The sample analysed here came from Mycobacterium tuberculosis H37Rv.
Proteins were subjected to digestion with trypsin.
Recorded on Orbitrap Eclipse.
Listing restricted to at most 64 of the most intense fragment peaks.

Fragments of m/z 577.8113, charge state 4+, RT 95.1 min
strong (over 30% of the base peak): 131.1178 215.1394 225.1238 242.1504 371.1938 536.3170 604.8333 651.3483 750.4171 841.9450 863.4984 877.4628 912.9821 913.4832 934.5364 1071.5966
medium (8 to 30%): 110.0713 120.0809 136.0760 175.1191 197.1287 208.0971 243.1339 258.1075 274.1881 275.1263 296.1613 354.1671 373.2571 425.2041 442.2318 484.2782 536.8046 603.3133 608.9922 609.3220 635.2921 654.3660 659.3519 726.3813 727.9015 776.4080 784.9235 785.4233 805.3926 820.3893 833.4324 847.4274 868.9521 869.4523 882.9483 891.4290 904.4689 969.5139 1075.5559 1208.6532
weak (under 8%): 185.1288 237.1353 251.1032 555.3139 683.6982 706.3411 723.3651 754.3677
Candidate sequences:
1. LQEIAANNFVHHALVDYVVR (prob. 0.99)
Mods: none
Calculated mass: 2307.2124 Da
Cleavages seen: 18 of 19
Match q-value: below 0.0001
Stretches of unproven order: L1-Q2
Interpreted peaks:
- 175.1191: y1
- 274.1881: y2
- 373.2571: y3
- 536.3170: y4
- 651.3483: y5
- 750.4171: y6
- 863.4984: y7
- 934.5364: y8
- 1071.5966: y9
- 1208.6532: y10
- 604.8333: y10(2+)
- 654.3660: y11(2+)
- 727.9015: y12(2+)
- 784.9235: y13(2+)
- 841.9450: y14(2+)
- 877.4628: y15(2+)
- 912.9821: y16(2+)
- 608.9922: y16(3+)
- 242.1504: b2
- 371.1938: b3
- 484.2782: b4
- 555.3139: b5
- 723.3651: b13(2+)
- 776.4080: y13-NH3(2+)
- 833.4324: y14-NH3(2+)
- 868.9521: y15-NH3(2+)
- 904.4689: y16-NH3(2+)
- 225.1238: b2-NH3
- 354.1671: b3-NH3
- 609.3220: b6-NH3
- 185.1288: IA internal
- 215.1394: EI-CO internal
- 237.1353: VH internal
- 243.1339: EI internal
- 258.1075: QE internal
- 275.1263: HH internal
- 442.2318: QEIA internal
- 110.0713: immonium H
- 120.0809: immonium F
- 136.0760: immonium Y
- 785.4233: y13(2+) 13C
- 869.4523: y15-NH3(2+) 13C
- 913.4832: y16(2+) 13C